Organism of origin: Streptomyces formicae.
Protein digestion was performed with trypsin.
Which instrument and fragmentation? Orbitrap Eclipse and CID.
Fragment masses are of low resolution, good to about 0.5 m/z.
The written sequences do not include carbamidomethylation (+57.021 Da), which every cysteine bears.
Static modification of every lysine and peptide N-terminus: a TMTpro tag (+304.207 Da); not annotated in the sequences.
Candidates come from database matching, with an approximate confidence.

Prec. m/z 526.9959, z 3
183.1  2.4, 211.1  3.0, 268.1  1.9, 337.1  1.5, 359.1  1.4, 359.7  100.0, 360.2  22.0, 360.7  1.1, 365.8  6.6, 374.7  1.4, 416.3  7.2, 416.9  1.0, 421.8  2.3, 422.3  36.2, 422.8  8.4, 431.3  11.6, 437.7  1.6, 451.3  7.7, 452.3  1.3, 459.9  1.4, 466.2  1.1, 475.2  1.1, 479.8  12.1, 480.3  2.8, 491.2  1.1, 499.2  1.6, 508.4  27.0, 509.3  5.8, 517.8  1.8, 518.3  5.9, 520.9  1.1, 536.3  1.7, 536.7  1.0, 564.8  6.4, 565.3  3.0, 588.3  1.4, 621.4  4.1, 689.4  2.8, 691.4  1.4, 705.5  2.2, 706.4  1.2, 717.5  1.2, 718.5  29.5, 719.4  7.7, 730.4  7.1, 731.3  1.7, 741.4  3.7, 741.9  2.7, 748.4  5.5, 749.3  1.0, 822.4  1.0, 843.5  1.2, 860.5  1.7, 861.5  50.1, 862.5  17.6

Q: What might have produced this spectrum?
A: DQLSLPLGK
Assignment confidence: 99%

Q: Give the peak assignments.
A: 451.3 = y1+; 508.4 = y2+; 621.4 = y3+; 718.5 = y4+; 359.7 = y4++; 416.3 = y5++; 748.4 = b4+; 861.5 = b5+; 431.3 = b5++; 479.8 = b6++; 564.8 = b8++; 730.4 = b4-H2O+; 365.8 = b4-H2O++; 422.3 = b5-H2O++; 452.3 = y1+ isotope; 509.3 = y2+ isotope; 719.4 = y4+ isotope; 731.3 = b4-H2O+ isotope; 749.3 = b4+ isotope; 862.5 = b5+ isotope

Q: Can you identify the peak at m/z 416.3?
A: mz=416.3; ion=y5++; description=the last 5 residues (LPLGK), charge 2+

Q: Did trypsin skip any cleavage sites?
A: Zero.

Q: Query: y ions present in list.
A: y1, y2, y3, y4 and y5.